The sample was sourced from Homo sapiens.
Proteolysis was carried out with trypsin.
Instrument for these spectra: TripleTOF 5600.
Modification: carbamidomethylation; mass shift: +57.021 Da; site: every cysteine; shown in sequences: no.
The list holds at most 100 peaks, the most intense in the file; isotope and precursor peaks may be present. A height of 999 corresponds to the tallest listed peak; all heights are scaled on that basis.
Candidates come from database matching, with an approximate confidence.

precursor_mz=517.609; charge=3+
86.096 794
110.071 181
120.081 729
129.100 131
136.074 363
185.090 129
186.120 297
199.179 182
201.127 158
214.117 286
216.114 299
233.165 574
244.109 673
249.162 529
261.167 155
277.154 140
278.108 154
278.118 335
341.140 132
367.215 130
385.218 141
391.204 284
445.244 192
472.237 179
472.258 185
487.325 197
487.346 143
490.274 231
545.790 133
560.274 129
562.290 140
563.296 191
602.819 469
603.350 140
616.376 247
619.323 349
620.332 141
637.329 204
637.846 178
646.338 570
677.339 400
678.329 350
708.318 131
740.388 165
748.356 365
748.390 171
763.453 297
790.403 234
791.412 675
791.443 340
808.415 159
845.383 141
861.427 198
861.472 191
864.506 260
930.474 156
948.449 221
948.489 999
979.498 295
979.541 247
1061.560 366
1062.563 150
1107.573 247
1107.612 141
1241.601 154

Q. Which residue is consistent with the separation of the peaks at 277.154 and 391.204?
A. The separation is 114.050, consistent with asparagine (N) at residue mass 114.043.

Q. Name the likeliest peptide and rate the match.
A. LYNVISLEFSHTK
Confidence: confident

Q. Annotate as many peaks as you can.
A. 86.096 = immonium L/I, 110.071 = immonium H, 120.081 = immonium F, 136.074 = immonium Y, 249.162 = a2, 277.154 = b2, 367.215 = y3-18, 385.218 = y3, 391.204 = b3, 472.258 = y4, 490.274 = b4, 603.350 = b5, 619.323 = y5, 637.846 = y11^2+, 748.356 = y6, 930.474 = y8-18, 948.489 = y8, 1061.560 = y9, 1062.563 = y9 isotope

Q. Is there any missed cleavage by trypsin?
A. Count: 0.

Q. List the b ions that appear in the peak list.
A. b2, b3, b4 and b5.

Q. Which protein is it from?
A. Lysine-specific demethylase 2B (KDM2B, Q8NHM5), residues 170 to 182.